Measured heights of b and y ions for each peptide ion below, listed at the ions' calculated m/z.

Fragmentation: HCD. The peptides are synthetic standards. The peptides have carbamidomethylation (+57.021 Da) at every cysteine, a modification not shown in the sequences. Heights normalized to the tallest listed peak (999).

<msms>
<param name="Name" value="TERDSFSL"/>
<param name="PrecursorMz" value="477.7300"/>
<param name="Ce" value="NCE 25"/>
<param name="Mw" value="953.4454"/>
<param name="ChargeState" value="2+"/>
<moz>132.102 219.134 231.098 295.132 368.667 387.199 412.183 502.226 589.258 724.362 736.326 823.358 853.405</moz>
<RelativeIntensity>480 639 30 10 40 20 180 30 120 90 999 909 20</RelativeIntensity>
<label>"y1" "y2" "b2" "b5++" "b6++" "b3" "b7++" "b4" "b5" "y6" "b6" "b7" "y7"</label>
</msms>

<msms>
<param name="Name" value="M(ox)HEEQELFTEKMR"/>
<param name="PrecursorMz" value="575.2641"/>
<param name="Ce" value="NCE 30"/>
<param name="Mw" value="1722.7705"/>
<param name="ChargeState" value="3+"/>
<moz>175.119 285.102 306.159 332.676 336.126 400.648 406.210 414.144 434.254 457.190 462.752 543.187 563.297 664.345 671.245 720.345 788.875 800.288 811.413 913.372 924.497 1053.540 1060.440</moz>
<RelativeIntensity>151 232 121 212 50 202 212 111 222 40 151 151 353 999 252 272 121 787 908 293 192 40 40</RelativeIntensity>
<label>"y1" "b2" "y2" "y5++" "b5++" "b6++" "y6++" "b3" "y3" "b7++" "y7++" "b4" "y4" "y5" "b5" "y11++" "y12++" "b6" "y6" "b7" "y7" "y8" "b8"</label>
</msms>

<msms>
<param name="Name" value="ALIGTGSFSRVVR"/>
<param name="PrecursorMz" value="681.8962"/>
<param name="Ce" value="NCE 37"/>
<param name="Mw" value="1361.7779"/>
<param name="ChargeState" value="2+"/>
<moz>175.119 185.128 274.187 298.213 355.234 373.256 382.232 425.748 454.259 456.282 495.772 504.783 529.357 533.294 589.836 594.840 616.389 646.378 763.457 850.489 907.511 990.537 1008.559 1065.580 1089.605 1178.664 1188.674</moz>
<RelativeIntensity>999 946 84 74 74 126 11 21 84 11 42 116 32 231 683 21 32 231 21 42 126 105 74 337 95 105 158</RelativeIntensity>
<label>"y1" "b2" "y2" "b3" "b4" "y3" "y6++" "y7++" "y8++" "b5" "b10++" "y9++" "y4" "y10++" "y11++" "b12++" "y5" "y12++" "y6" "y7" "y8" "b10" "y9" "y10" "b11" "y11" "b12"</label>
</msms>

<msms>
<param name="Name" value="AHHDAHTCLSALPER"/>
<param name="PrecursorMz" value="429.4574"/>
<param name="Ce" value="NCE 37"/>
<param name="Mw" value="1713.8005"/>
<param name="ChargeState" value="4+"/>
<moz>175.119 201.111 209.103 304.162 335.146 346.162 385.670 401.214 461.189 465.685 514.298 522.227 532.226 565.743 585.336 669.285 770.333</moz>
<RelativeIntensity>470 180 519 190 60 40 70 999 100 150 40 30 40 30 40 50 30</RelativeIntensity>
<label>"y1" "y3++" "b2" "y2" "b6++" "b3" "b7++" "y3" "b4" "b8++" "y4" "b9++" "b5" "b10++" "y5" "b6" "b7"</label>
</msms>

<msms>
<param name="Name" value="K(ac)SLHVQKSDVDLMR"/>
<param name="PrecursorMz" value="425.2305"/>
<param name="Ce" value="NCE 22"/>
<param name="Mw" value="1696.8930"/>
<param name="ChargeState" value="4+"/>
<moz>175.119 210.125 254.648 258.145 267.639 304.182 306.159 355.861 368.211 388.884 397.545 419.243 427.226 443.231 464.921 475.775 480.926 508.288 509.936 533.288 534.270 546.279 582.822 595.814 633.339 640.336 696.878 735.415</moz>
<RelativeIntensity>100 120 220 40 60 50 569 619 30 360 210 839 949 200 50 100 310 240 989 559 999 60 170 220 180 340 40 50</RelativeIntensity>
<label>"y1" "y3++" "b4++" "b2" "y4++" "b5++" "y2" "b9+++" "b6++" "b10+++" "y10+++" "y3" "b11+++" "y11+++" "b12+++" "b8++" "y12+++" "b4" "y13+++" "b9++" "y4" "y9++" "b10++" "y10++" "y5" "b11++" "b12++" "b6"</label>
</msms>

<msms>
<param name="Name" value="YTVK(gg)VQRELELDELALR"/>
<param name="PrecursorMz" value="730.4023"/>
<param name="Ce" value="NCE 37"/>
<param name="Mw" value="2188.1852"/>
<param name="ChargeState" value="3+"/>
<moz>175.119 265.118 288.203 359.240 472.324 495.280 559.801 601.367 606.325 678.878 680.865 705.393 716.394 742.907 792.441 829.478 913.510 958.520 963.044 1013.568 1071.604 1118.595 1200.647 1231.679 1360.722</moz>
<RelativeIntensity>569 370 90 190 420 40 20 879 40 200 10 40 509 360 979 460 999 350 889 460 160 30 130 20 30</RelativeIntensity>
<label>"y1" "b2" "y2" "y3" "y4" "b7++" "b8++" "y5" "b4" "y11++" "b10++" "b5" "y6" "y12++" "y13++" "y7" "y14++" "y8" "y15++" "y16++" "y9" "b8" "y10" "b9" "b10"</label>
</msms>

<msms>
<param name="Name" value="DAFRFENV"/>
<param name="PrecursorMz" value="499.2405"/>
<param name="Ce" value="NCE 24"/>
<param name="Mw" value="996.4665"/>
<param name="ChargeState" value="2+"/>
<moz>118.086 187.071 232.129 383.680 440.701 490.241 508.240 637.309 664.341 766.352 811.410 880.395</moz>
<RelativeIntensity>320 410 410 100 230 230 50 120 230 879 659 999</RelativeIntensity>
<label>"y1" "b2" "y2" "b6++" "b7++" "b4" "y4" "b5" "y5" "b6" "y6" "b7"</label>
</msms>

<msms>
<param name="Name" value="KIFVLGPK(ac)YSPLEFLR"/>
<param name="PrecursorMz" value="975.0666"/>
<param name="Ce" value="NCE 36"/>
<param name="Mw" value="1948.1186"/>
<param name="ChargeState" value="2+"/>
<moz>175.119 242.186 288.203 389.255 435.271 488.323 564.314 601.407 646.356 774.451 861.483 1024.546 1194.652 1291.704 1348.726 1461.810 1560.878 1707.947 1821.031</moz>
<RelativeIntensity>100 20 10 70 140 60 20 20 40 170 120 220 60 440 999 460 140 100 20</RelativeIntensity>
<label>"y1" "b2" "y2" "b3" "y3" "b4" "y4" "b5" "y10++" "y6" "y7" "y8" "y9" "y10" "y11" "y12" "y13" "y14" "y15"</label>
</msms>

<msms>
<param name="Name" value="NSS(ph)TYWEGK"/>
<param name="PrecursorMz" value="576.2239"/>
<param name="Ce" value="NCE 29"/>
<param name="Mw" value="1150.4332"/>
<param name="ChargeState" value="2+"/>
<moz>147.113 202.082 204.134 333.177 341.663 369.081 519.256 682.320 783.367 950.366</moz>
<RelativeIntensity>270 330 999 500 70 80 989 779 819 380</RelativeIntensity>
<label>"y1" "b2" "y2" "y3" "y5++" "b3" "y4" "y5" "y6" "y7"</label>
</msms>

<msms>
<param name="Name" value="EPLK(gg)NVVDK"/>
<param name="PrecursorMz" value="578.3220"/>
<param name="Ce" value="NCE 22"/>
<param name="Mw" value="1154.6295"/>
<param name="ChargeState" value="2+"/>
<moz>147.113 262.140 361.208 408.732 460.277 465.274 513.801 574.320 582.325 816.457 894.504 929.541 1009.531</moz>
<RelativeIntensity>380 999 559 200 210 609 380 929 40 440 90 190 70</RelativeIntensity>
<label>"y1" "y2" "y3" "y6++" "y4" "y7++" "y8++" "y5" "b4" "y6" "b7" "y7" "b8"</label>
</msms>